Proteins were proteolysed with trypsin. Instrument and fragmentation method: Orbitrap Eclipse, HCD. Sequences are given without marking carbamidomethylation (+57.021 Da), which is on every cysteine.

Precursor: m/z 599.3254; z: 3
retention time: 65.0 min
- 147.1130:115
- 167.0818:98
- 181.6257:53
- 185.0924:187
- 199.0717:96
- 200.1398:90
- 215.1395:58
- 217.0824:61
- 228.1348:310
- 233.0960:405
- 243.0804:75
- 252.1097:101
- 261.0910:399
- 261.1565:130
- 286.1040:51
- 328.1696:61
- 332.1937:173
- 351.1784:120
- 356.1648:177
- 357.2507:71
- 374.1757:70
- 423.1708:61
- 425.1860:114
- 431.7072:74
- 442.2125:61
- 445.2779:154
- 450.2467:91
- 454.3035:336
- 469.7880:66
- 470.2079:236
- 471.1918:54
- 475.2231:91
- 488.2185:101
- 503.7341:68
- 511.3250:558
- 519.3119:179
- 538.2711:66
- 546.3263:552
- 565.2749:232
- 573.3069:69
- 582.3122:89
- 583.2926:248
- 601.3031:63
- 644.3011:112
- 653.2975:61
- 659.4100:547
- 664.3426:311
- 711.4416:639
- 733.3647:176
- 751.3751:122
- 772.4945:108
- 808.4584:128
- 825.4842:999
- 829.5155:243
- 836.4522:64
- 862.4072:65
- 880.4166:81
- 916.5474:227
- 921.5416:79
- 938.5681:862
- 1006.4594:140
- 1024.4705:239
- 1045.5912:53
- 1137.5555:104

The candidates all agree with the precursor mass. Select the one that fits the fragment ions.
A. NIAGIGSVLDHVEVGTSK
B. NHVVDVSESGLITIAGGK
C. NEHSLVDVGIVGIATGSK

Answer: B

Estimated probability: 0.99
Fragment annotation:
147.1130,y1
261.1565,y3
332.1937,y4
445.2779,y5
546.3263,y6
659.4100,y7
772.4945,y8
829.5155,y9
916.5474,y10
1045.5912,y11
252.1097,b2
351.1784,b3
450.2467,b4
565.2749,b5
664.3426,b6
751.3751,b7
880.4166,b8
1024.4705,b10
1137.5555,b11
733.3647,b7-H2O
862.4072,b8-H2O
431.7072,b8-H2O²⁺
475.2231,b9-H2O²⁺
1006.4594,b10-H2O
503.7341,b10-H2O²⁺
Probably co-isolated: EMLNISGPPLK, 2+, precursor 599.83. Ions: b2 261.0910, y3 357.2507, b3 374.1757, y4 454.3035, b4 488.2185, y5 511.3250, b5 601.3031, y7 711.4416, y8 825.4842, y9 938.5681